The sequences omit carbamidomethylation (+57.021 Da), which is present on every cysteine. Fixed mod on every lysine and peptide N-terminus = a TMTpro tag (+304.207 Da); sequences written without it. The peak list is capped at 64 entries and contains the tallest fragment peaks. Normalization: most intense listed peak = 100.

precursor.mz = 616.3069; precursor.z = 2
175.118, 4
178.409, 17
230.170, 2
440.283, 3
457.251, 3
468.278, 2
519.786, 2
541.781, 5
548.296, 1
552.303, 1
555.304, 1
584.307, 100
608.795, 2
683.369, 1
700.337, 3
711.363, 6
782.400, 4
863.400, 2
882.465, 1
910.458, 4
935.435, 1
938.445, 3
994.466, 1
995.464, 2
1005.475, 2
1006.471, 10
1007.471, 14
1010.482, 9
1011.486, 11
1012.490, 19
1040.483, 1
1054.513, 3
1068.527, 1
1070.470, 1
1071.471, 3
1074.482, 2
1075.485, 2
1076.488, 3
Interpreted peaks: y1 = 175.118 | b1 = 468.278 | b4 = 711.363 | b5 = 782.400 | b6 = 910.458 | y4-CH4SO = 457.251 | y7-CH4SO = 700.337 | a1 = 440.283 | a4 = 683.369 | a6 = 882.465 | precursor-CH4SO++ = 584.307
What it could be:
- YGGEAQM(+15.99)R (fairly high, 90%)
Molecular formula: C45[13C]7H83N13[15N]2O17S | Calculated monoisotopic mass: 1230.5988 Da | Error: +0.4 ppm | Cleavages seen: 5 of 7 | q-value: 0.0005 | Species: Homo sapiens

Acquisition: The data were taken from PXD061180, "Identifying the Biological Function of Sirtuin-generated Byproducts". The sample derives from Homo sapiens. Sample details: strain: HCT116; material: cell lysate; extract: soluble fraction after 48-58 °C heat gradient; multiplexed treatments: water control, O-acetyl-ADP-ribose, ADP-ribose, nicotinamide, NAD, AMP (1 mM each). Proteins were cut into peptides with trypsin. Tandem mass spectra were obtained on Orbitrap Fusion Lumos by means of HCD fragmentation.